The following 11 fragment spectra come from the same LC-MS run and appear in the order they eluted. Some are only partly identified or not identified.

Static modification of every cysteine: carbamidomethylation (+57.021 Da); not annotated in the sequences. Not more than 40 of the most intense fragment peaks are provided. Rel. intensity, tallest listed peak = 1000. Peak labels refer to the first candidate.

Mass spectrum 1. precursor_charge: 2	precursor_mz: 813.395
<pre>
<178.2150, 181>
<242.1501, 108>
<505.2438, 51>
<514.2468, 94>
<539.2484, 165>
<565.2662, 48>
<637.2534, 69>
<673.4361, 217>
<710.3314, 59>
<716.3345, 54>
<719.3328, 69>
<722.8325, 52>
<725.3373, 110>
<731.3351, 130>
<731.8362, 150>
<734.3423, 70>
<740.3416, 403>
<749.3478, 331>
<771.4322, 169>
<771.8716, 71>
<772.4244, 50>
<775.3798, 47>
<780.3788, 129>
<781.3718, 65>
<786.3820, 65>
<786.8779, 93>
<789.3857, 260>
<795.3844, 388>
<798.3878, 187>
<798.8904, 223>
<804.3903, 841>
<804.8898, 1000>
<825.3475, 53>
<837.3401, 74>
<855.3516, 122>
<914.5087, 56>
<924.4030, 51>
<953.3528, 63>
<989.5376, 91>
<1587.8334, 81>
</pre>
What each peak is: nothing assigned
Candidate peptides: none found

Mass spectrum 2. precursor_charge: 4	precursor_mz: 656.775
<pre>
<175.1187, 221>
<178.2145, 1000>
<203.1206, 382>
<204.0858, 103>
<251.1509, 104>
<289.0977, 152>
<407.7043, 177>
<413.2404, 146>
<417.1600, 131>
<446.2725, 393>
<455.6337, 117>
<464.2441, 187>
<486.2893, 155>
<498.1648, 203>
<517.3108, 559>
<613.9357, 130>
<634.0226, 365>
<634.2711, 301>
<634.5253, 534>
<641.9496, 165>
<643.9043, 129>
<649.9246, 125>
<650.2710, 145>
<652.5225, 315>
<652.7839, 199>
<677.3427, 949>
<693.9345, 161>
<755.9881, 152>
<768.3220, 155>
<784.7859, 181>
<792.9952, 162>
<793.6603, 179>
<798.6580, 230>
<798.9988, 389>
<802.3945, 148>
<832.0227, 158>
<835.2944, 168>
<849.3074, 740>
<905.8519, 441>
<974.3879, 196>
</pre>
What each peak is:
m/z 175.1187: y1
m/z 203.1206: a2
m/z 251.1509: int. LH
m/z 289.0977: int. QC
m/z 407.7043: y7^2+
m/z 446.2725: y4
m/z 464.2441: y8^2+
m/z 517.3108: y5
m/z 649.9246: b15^3+
m/z 652.5225: parent-NH3^4+
m/z 677.3427: y6
m/z 755.9881: y18^3+
m/z 784.7859: b12^2+
m/z 798.6580: y19^3+
m/z 798.9988: y19^3+ iso1
m/z 849.3074: b13^2+
m/z 905.8519: b14^2+
m/z 974.3879: b15^2+
Candidate peptides:
- MVQEQCCHSQLEELHCATGIR + a calcium ion in place of two protons (+37.947 Da) (site open) - tentative, 40%
- another sequence or form - tentative, 60%

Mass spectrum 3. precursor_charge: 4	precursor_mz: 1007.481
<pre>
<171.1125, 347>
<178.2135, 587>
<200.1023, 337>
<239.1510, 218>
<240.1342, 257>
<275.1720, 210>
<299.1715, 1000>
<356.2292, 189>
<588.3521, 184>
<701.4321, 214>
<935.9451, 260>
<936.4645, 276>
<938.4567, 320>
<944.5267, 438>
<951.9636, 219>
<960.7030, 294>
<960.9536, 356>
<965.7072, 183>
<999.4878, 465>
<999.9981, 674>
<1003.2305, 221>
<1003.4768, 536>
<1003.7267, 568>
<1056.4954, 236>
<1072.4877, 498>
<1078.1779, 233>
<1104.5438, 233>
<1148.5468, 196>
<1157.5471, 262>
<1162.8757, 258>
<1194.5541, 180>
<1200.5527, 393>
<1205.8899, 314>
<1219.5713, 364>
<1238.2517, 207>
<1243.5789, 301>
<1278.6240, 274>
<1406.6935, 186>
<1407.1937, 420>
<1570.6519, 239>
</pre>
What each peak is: nothing assigned
Candidate peptides: no peptide assigned

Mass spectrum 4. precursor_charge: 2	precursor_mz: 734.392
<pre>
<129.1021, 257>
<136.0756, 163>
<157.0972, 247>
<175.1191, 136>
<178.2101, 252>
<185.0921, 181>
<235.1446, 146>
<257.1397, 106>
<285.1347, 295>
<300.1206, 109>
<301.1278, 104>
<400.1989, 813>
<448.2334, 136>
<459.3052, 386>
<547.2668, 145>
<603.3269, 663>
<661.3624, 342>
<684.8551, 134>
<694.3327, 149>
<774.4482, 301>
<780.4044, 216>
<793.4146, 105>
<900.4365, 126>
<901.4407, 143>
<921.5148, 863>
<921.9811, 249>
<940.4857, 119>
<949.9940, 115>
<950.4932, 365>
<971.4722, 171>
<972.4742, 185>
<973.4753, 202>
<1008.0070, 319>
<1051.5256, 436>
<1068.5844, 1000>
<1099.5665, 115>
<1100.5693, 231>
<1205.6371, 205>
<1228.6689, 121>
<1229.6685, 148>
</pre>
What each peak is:
m/z 129.1021: y1-H2O
m/z 136.0756: imm Y
m/z 157.0972: int. GV
m/z 235.1446: a2
m/z 257.1397: int. HF-CO
m/z 285.1347: int. HF
m/z 301.1278: int. YH
m/z 400.1989: b3
m/z 459.3052: y4
m/z 547.2668: b4
m/z 603.3269: y10^2+
m/z 661.3624: y6
m/z 684.8551: y11^2+
m/z 694.3327: b5
m/z 774.4482: y7
m/z 921.5148: y8
m/z 1068.5844: y9
m/z 1205.6371: y10
Candidate peptides:
- VYHFFISDGVRK - firm, 99%
Elemental formula: C70H102N18O17; Monoisotopic mass: 1466.7670 Da; Peptide ends: one end was not made by the enzyme

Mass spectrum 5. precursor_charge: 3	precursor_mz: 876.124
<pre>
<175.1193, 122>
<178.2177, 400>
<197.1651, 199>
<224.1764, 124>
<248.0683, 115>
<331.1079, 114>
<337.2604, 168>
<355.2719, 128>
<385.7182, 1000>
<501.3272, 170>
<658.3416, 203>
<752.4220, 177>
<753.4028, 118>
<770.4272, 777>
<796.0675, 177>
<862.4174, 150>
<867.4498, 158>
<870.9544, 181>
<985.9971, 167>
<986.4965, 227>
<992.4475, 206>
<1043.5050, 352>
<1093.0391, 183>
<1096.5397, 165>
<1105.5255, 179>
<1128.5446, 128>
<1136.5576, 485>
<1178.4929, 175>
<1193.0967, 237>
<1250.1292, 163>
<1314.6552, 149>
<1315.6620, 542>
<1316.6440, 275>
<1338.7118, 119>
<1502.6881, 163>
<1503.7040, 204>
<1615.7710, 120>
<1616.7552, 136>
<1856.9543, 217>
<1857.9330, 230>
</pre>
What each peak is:
m/z 175.1193: y1
m/z 224.1764: b2-H2O
m/z 337.2604: b3-H2O
m/z 355.2719: b3
m/z 385.7182: y7^2+
m/z 501.3272: y4
m/z 752.4220: y7-H2O
m/z 753.4028: y7-NH3
m/z 770.4272: y7
m/z 867.4498: y8-H2O
m/z 985.9971: y17^2+
m/z 986.4965: y17^2+ iso1
m/z 1043.5050: y18^2+
m/z 1093.0391: y19^2+
m/z 1136.5576: y20^2+
m/z 1193.0967: y21^2+
m/z 1856.9543: b16
Candidate peptides:
- KLISVDTEHSNIYLQN[Deamidated]GPDRIGR - good, 85%
- another sequence or form - speculative, 15%
Elemental formula: C113H184N34O38; Monoisotopic mass: 2625.3511 Da

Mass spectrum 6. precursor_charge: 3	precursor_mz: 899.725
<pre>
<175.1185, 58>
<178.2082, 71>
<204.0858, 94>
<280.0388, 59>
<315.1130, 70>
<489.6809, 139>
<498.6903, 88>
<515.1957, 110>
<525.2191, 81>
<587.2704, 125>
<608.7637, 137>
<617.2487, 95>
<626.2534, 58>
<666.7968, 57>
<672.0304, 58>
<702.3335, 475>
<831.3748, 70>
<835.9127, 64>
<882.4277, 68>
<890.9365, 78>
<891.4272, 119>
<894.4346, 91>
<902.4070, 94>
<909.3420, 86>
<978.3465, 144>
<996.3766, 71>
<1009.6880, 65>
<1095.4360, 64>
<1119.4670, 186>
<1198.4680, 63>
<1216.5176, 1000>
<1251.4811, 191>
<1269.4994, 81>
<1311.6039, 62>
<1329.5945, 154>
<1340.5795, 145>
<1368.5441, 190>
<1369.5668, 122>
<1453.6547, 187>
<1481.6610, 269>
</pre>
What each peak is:
m/z 175.1185: y1
m/z 315.1130: int. PCG
m/z 489.6809: b8-H2O^2+
m/z 498.6903: b8^2+
m/z 515.1957: int. PGCAE
m/z 587.2704: y4-H2O
m/z 608.7637: y10^2+
m/z 626.2534: b11-H2O^2+
m/z 702.3335: y5
m/z 831.3748: y6
m/z 902.4070: y7
m/z 909.3420: b7
m/z 978.3465: b8-H2O
m/z 996.3766: b8
m/z 1095.4360: b9
m/z 1119.4670: y9
m/z 1216.5176: y10
m/z 1251.4811: b11-H2O
m/z 1269.4994: b11
m/z 1311.6039: y11-H2O
m/z 1329.5945: y11
m/z 1340.5795: a12
m/z 1368.5441: b12
m/z 1453.6547: a13
m/z 1481.6610: b13
Candidate peptides:
- RDPCGCYSVSSVLPGCAEPW[Oxidation]NNR - fair, 65%
- RDPCGCYSVSSVLPGCAEP[Oxidation]WNNR - speculative, 10%
- another sequence or form - speculative, 25%

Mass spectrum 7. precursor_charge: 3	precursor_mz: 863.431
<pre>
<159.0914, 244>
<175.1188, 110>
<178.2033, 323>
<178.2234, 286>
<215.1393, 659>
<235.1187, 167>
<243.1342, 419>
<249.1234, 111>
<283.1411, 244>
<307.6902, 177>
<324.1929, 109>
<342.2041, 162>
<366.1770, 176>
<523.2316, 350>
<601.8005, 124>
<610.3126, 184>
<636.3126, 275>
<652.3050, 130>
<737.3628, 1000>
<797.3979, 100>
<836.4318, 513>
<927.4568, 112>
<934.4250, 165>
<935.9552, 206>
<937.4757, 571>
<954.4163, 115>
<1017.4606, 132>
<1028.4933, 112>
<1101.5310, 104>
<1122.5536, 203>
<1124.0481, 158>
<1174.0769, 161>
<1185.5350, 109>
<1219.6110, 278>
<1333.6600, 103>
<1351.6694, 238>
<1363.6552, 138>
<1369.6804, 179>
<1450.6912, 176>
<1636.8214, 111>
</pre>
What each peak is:
m/z 175.1188: y1
m/z 215.1393: a2
m/z 235.1187: int. PH
m/z 243.1342: b2
m/z 249.1234: int. FT
m/z 283.1411: int. PGQ
m/z 324.1929: b3-H2O
m/z 342.2041: b3
m/z 523.2316: y4
m/z 601.8005: y11-NH3^2+
m/z 610.3126: y11^2+
m/z 636.3126: y5
m/z 737.3628: y6
m/z 836.4318: y7
m/z 927.4568: y18-NH3^2+
m/z 935.9552: y18^2+
m/z 937.4757: y8
m/z 1122.5536: y10
m/z 1124.0481: y21^2+
m/z 1219.6110: y11
m/z 1351.6694: b13-H2O
m/z 1363.6552: y13
m/z 1369.6804: b13
m/z 1450.6912: y14
m/z 1636.8214: y16
Candidate peptides:
- E[Methyl]VVFTQPHSVSGSPGQTVTISCTR - good, 90%
Elemental formula: C110H178N32O38S; Monoisotopic mass: 2587.2701 Da

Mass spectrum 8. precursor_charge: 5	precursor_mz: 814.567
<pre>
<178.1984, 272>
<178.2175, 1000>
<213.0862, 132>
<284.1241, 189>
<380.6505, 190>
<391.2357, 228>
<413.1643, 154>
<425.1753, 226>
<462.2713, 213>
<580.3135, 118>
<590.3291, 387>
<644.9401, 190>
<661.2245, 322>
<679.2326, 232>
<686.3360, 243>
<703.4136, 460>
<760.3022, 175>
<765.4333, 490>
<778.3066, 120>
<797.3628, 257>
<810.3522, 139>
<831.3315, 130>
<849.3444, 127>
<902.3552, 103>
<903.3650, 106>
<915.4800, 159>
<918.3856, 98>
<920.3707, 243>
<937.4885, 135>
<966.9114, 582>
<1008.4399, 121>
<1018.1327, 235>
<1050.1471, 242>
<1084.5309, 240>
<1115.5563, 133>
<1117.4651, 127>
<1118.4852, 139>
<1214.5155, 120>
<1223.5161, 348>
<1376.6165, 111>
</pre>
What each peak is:
m/z 213.0862: int. PD
m/z 284.1241: int. PDA
m/z 391.2357: int. PPPV
m/z 413.1643: int. PDAE
m/z 462.2713: int. PPPVA
m/z 580.3135: y5
m/z 590.3291: int. PPPVAQ
m/z 644.9401: y17^3+
m/z 661.2245: b7-H2O
m/z 679.2326: b7
m/z 760.3022: b8-H2O
m/z 765.4333: y7
m/z 778.3066: b8
m/z 810.3522: y14^2+
m/z 831.3315: b9-H2O
m/z 849.3444: b9
m/z 902.3552: b10-H2O
m/z 903.3650: b10-H2O iso1
m/z 918.3856: y16^2+
m/z 920.3707: b10
m/z 937.4885: y9
m/z 966.9114: y17^2+
m/z 1008.4399: y18-H2O^2+
m/z 1050.1471: y29^3+
m/z 1117.4651: y20^2+
m/z 1214.5155: y22-H2O^2+
m/z 1223.5161: y22^2+
Candidate peptides:
- CSGTEGSVAAPPPVAQLPDAETPSEEDCMFGN[Deamidated]GKGYRGK isolated at M+1 - good, 90%
Elemental formula: C170H263N47O63S3; Monoisotopic mass: 4066.7983 Da; Species: Macaca mulatta

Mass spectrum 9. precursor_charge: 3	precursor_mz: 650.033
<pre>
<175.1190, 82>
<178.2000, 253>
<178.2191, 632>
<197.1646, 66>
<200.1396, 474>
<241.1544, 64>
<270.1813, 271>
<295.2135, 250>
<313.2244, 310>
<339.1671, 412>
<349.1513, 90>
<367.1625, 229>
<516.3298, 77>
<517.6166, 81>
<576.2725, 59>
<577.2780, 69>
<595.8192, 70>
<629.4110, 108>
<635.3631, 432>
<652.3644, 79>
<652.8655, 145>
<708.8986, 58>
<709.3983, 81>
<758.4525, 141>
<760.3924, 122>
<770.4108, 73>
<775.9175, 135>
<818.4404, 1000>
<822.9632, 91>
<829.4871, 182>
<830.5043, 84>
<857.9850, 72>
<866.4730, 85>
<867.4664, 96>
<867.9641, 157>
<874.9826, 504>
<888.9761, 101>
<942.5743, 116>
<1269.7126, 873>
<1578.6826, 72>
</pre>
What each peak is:
m/z 175.1190: y1
m/z 200.1396: b2
m/z 295.2135: b3-H2O
m/z 313.2244: b3
m/z 367.1625: int. PD[Dehydrated]AT
m/z 516.3298: y4
m/z 595.8192: b12^2+
m/z 629.4110: y5
m/z 635.3631: y11^2+
m/z 758.4525: y6
m/z 818.4404: y15^2+
m/z 829.4871: y7
m/z 866.4730: y16-NH3^2+
m/z 874.9826: y16^2+
m/z 942.5743: y8
m/z 1269.7126: y11
Candidate peptides:
- AKLPD[Dehydrated]ATPTELAELVNKR - tentative, 50%
- AKLPDAT[Dehydrated]PTELAELVNKR - speculative, 35%
- another sequence or form - speculative, 15%
Species: Macaca mulatta

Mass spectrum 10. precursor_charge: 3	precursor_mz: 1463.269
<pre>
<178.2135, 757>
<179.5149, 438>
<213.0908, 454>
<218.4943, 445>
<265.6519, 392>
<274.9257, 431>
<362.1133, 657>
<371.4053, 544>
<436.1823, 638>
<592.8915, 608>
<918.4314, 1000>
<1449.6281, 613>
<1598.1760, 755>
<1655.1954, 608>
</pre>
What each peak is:
m/z 362.1133: b3
m/z 436.1823: y3
m/z 918.4314: y9
m/z 1449.6281: y14
m/z 1598.1760: y29^2+
Candidate peptides:
- CSNPDVYGADISPNMLCAGYFDCKSDACQGDSGGPLACEK isolated at M+1 - tentative, 60%
- another sequence or form - tentative, 40%

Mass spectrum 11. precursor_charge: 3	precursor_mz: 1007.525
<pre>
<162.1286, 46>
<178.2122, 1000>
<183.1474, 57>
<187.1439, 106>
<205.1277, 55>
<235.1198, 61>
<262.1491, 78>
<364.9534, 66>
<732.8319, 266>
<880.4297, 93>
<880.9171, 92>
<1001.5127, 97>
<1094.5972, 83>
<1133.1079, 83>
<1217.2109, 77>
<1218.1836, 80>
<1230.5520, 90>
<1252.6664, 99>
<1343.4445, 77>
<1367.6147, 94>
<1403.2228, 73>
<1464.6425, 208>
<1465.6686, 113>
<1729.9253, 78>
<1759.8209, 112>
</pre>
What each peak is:
m/z 187.1439: a2
m/z 235.1198: int. PH
m/z 262.1491: y2
m/z 732.8319: y12^2+
m/z 880.4297: y15^2+
m/z 1001.5127: parent-NH3^3+
m/z 1230.5520: y10
m/z 1252.6664: y21^2+
m/z 1367.6147: y11
m/z 1403.2228: y24^2+
m/z 1464.6425: y12
m/z 1759.8209: y15
Candidate peptides:
- TLSDVLQYVKLPVVPHAECKTSYESR isolated at M+1 - good, 90%
Elemental formula: C134H215N35O42S; Monoisotopic mass: 3018.5485 Da

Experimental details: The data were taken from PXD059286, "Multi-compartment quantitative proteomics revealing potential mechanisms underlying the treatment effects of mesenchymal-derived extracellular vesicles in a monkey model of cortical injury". Species: Macaca mulatta. Experimental condition: material: depleted plasma; health: cortical injury of primary motor cortex; time: 14 days after injury (before second infusion). For digestion, trypsin was used. Instrument used: Orbitrap Fusion Lumos. Fragmentation used: HCD.